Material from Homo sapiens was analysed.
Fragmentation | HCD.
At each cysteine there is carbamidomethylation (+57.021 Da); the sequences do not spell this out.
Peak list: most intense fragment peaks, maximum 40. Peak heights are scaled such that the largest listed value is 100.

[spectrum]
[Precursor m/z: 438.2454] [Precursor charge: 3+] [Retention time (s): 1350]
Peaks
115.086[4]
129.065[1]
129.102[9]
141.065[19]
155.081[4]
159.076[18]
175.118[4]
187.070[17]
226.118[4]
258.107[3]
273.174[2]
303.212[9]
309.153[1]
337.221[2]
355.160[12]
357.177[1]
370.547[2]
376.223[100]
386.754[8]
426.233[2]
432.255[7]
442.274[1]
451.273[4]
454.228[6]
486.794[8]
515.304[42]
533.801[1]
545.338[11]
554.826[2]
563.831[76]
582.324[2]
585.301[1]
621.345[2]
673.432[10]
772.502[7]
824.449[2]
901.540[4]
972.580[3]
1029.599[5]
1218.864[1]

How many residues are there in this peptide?
The peptide is 12 residues long.

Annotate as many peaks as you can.
175.12 y1 +R
303.21 y2 +K
432.26 y3 +E
545.34 y4 +I
273.17 y4++
673.43 y5 +K
337.22 y5++
772.50 y6 +V
386.75 y6++
901.54 y7 +E
451.27 y7++
972.58 y8 +A
486.79 y8++
1029.60 y9 +G
515.30 y9++
563.83 y10++ +P
376.22 y10+++
621.35 y11++ +D
187.07 b2 +AD
442.27 y7-H2O++
554.83 y10-H2O++
159.08 a2
129.07 int. GA
155.08 int. PG
226.12 int. PGA
258.11 int. GAE
355.16 int. PGAE
357.18 int. GAEV
454.23 int. PGAEV
582.32 int. PGAEVK

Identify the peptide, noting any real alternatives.
ADPGAEVKIEKR
Confidence in the match: 0.99